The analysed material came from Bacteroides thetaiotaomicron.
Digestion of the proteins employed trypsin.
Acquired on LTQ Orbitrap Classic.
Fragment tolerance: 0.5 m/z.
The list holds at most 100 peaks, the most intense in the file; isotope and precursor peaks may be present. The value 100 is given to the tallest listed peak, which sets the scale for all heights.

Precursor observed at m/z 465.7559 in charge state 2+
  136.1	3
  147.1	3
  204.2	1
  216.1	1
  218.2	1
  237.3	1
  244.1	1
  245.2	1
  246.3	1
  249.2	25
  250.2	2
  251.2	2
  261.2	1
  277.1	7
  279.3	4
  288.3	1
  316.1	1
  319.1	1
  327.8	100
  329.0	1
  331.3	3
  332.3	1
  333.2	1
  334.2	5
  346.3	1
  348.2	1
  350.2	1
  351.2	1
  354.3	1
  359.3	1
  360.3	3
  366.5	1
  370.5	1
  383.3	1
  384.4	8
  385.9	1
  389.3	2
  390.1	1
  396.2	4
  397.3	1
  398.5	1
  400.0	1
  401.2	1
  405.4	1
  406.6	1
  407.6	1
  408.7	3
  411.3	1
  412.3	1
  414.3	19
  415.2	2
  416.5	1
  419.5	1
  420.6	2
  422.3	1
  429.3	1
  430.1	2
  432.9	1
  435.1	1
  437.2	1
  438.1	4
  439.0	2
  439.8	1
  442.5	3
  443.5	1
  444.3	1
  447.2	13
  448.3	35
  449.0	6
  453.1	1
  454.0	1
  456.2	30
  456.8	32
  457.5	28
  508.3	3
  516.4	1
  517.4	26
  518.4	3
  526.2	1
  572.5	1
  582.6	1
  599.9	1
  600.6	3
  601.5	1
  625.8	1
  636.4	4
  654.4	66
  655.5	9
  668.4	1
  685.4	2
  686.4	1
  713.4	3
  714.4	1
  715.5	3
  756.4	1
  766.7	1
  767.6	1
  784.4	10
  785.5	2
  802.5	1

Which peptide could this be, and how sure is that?
#1 YIHGEIAK, firm, 99%

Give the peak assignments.
147.1 -> y1+, 249.2 -> a2+, 277.1 -> b2+, 327.8 -> y6++, 331.3 -> y3+, 384.4 -> y7++, 396.2 -> b3-H2O+, 397.3 -> b3-H2O+ isotope, 414.3 -> b3+, 415.2 -> b3+ isotope, 456.8 -> parent-H2O++, 517.4 -> y5+, 518.4 -> y5+ isotope, 636.4 -> y6-H2O+, 654.4 -> y6+, 655.5 -> y6+ isotope, 713.4 -> b6+, 714.4 -> b6+ isotope, 784.4 -> b7+, 785.5 -> b7+ isotope

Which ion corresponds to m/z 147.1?
That's y1+ at m/z 147.1, in other words the last residue (K), charge 1+.

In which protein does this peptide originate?
Glutamate decarboxylase (KQP59_06505, A0AA46UEJ4), residues 350 to 357 (not unique: other genes encoding it, 5).

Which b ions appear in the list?
b2, b3, b6 and b7.